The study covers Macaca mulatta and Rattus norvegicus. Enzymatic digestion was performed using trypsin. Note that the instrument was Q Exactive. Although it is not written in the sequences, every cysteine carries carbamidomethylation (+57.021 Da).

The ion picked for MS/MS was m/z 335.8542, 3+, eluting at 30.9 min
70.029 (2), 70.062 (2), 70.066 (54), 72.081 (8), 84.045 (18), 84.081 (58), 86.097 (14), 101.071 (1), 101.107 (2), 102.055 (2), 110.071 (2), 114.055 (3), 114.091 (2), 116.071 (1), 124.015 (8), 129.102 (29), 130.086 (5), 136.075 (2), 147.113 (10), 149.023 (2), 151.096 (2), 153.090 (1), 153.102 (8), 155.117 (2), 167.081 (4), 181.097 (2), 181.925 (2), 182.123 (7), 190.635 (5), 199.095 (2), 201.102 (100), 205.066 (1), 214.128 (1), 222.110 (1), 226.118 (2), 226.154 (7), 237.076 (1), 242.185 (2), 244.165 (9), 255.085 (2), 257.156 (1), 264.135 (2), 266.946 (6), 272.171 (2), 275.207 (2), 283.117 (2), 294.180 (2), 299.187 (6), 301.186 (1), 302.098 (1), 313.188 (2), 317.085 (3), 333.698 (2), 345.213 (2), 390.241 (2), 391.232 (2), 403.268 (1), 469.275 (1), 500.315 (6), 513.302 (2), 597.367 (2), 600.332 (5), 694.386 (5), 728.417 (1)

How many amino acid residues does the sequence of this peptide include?
The peptide is 8 residues long.

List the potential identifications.
  KLS(+79.97)PPQKK [very strong]

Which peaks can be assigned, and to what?
70.066 → P immonium
84.045 → Q-NH3 immonium
84.081 → K-NH3 immonium
86.097 → L/I immonium
101.071 → Q immonium
101.107 → a1+
129.102 → y1-H2O+
130.086 → y1-NH3+
147.113 → y1+
242.185 → b2+
275.207 → y2+
299.187 → y5++
333.698 → y6-H3PO4++
390.241 → y7-H3PO4++
403.268 → y3+
500.315 → y4+
597.367 → y5+

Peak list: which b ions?
b2.